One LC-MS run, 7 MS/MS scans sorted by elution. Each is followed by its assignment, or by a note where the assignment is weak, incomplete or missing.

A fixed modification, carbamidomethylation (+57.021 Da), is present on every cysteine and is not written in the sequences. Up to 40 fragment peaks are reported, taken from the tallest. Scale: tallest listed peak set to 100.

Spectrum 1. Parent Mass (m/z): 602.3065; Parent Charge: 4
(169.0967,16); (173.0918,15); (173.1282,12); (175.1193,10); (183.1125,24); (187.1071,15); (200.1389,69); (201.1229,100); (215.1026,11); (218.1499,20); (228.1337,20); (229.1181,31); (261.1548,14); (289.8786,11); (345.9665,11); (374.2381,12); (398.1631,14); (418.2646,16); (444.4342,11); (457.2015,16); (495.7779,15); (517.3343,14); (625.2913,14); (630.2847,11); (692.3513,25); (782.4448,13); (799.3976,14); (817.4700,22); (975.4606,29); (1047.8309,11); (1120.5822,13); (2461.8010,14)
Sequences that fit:
1. NIDNPAIADVYTEHAHQVTVAK 0.90
Annotated peaks: 201.1229 = y2-NH3, 200.1389 = a2, 229.1181 = internal ID, 692.3513 = y12++, 218.1499 = y2, 228.1337 = b2, 457.2015 = b4, 169.0967 = internal PA, 418.2646 = y4, 187.1071 = internal DV-CO, 495.7779 = y9++, 799.3976 = y14++, 625.2913 = b6, 517.3343 = y5, 398.1631 = internal DNPA, 782.4448 = y7, 215.1026 = internal DV

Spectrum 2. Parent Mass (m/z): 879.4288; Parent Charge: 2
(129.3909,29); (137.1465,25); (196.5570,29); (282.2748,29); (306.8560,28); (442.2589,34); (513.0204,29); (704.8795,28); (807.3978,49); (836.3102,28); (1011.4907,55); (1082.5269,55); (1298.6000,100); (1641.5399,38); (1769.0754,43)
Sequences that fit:
1. AAFGLSEAGFNTACITK 0.90
Annotated peaks: 1298.6000 = y12, 1011.4907 = y9, 1082.5269 = y10, 807.3978 = y7

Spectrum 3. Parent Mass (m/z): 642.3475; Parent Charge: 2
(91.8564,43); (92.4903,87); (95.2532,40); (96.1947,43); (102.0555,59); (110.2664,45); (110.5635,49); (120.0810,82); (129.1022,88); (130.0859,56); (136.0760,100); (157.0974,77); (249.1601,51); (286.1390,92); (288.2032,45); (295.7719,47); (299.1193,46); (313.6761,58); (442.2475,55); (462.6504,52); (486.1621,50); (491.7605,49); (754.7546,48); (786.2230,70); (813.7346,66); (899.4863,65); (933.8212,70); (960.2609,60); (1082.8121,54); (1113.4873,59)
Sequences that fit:
1. VGEVTYVELFK 0.70
Annotated peaks: 136.0760 = immonium Y, 286.1390 = b3, 129.1022 = a2, 120.0810 = immonium F, 157.0974 = b2, 899.4863 = y7, 102.0555 = immonium E, 130.0859 = y1-NH3

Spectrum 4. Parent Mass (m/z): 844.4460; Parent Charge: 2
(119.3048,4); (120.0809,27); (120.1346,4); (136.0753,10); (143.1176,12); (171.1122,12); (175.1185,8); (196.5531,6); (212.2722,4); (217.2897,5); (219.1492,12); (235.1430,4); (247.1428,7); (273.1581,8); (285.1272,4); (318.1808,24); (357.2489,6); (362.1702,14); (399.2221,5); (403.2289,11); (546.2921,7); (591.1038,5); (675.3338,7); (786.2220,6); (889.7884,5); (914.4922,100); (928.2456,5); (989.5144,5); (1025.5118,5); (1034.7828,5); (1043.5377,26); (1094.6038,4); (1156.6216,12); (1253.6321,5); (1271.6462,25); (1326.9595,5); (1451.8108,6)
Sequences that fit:
1. AVFVDLEPSVIDEVR 0.99
Annotated peaks: 914.4922 = y8, 120.0809 = immonium F, 1043.5377 = y9, 1271.6462 = y11, 318.1808 = b3, 362.1702 = internal FVD, 219.1492 = internal VF-CO, 143.1176 = a2, 1156.6216 = y10, 171.1122 = b2, 403.2289 = y3, 175.1185 = y1, 247.1428 = internal VF, 1253.6321 = y11-H2O

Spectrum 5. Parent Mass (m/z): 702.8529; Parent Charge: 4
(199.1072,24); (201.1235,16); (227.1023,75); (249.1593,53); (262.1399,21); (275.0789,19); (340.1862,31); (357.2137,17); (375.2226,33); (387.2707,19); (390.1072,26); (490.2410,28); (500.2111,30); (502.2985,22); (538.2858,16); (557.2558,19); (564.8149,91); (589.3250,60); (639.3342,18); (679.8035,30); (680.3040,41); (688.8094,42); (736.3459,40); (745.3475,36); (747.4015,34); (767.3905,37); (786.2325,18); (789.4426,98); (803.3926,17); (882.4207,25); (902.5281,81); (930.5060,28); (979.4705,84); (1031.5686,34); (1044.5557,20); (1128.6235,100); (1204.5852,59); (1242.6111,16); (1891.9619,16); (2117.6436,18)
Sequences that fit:
1. CKDDELTHIYTLILNPDQTYEVK 0.90
Annotated peaks: 979.4705 = y8, 688.8094 = b11++, 680.3040 = b11-H2O++ iso1, 736.3459 = b12-H2O++, 767.3905 = y6, 745.3475 = b12++, 375.2226 = y3, 500.2111 = b8++, 679.8035 = b11-H2O++, 490.2410 = y8++, 882.4207 = y7, 639.3342 = y5, 357.2137 = y3-H2O, 538.2858 = y4

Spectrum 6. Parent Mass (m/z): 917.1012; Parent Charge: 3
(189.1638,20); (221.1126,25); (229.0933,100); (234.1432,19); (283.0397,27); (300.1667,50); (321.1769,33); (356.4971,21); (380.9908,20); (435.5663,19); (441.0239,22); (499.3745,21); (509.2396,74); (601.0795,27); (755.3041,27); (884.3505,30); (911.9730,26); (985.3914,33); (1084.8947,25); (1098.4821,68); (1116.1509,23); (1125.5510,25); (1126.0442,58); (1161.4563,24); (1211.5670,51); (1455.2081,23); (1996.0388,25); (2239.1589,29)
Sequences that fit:
1. GGNVGDGGGAADRVINQILTEMDGMSSK 0.90
Annotated peaks: 229.0933 = b3, 509.2396 = y5, 1098.4821 = y10, 1126.0442 = y22++ iso1, 1211.5670 = y11, 985.3914 = y9, 321.1769 = y3, 884.3505 = y8, 755.3041 = y7, 1125.5510 = y22++, 234.1432 = y2

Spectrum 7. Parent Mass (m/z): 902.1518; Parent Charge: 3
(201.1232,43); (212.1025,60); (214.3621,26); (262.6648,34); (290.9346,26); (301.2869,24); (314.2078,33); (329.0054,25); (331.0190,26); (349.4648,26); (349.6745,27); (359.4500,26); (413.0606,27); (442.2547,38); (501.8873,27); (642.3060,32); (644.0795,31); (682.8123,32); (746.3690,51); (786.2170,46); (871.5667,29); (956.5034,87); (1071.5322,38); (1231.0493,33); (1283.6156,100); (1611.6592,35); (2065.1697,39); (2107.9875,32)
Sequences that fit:
1. TVLLSIQALLSAPNPDDPLANDVAEK 0.60
Annotated peaks: 1283.6156 = y12, 956.5034 = y9, 746.3690 = y7, 201.1232 = b2, 1071.5322 = y10, 314.2078 = b3, 642.3060 = y12++

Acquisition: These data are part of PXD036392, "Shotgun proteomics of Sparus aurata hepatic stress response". Taxon: Sparus aurata. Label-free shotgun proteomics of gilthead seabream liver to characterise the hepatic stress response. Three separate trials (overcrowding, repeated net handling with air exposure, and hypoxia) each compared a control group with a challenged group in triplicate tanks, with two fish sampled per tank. Digestion was done with trypsin. Data were collected on Q Exactive.